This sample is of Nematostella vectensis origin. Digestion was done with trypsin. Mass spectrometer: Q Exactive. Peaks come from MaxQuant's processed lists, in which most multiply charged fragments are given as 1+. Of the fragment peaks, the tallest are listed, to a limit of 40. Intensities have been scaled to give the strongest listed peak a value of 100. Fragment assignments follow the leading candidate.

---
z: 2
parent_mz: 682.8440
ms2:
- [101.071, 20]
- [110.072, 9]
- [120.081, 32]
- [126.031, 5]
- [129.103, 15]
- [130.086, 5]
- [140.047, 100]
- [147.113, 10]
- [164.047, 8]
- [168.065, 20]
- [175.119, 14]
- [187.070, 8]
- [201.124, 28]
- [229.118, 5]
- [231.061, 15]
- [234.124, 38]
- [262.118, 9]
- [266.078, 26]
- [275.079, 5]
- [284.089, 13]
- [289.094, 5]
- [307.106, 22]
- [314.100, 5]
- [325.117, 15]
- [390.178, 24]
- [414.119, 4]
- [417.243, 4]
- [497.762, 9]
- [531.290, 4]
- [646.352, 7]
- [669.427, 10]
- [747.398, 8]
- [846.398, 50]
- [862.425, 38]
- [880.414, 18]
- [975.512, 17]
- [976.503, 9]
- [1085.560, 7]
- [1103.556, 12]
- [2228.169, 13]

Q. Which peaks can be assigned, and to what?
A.
Imm-Q	101.07
Imm-F	120.08
y1-H2O	129.10
y1-NH3	130.09
y1	147.11
a2	234.12
b2	262.12
b3	390.18
y4	417.24
y6	646.35
y7	747.40
y8	862.43
y9	975.51
y10-H2O	1085.56
y10	1103.56

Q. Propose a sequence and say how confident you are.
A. NFQIDTTQNGVK, probability 0.99

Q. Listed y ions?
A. y1, y4, y6, y7, y8, y9 and y10.

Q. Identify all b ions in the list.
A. b2 and b3.

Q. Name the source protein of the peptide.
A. Cadherin domain-containing protein (NEMVEDRAFT_v1g167342, A7S7D3), residues 689 to 700.

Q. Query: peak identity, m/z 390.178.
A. m/z 390.178 is labelled b3, which refers to the first 3 residues (NFQ), charge 1+.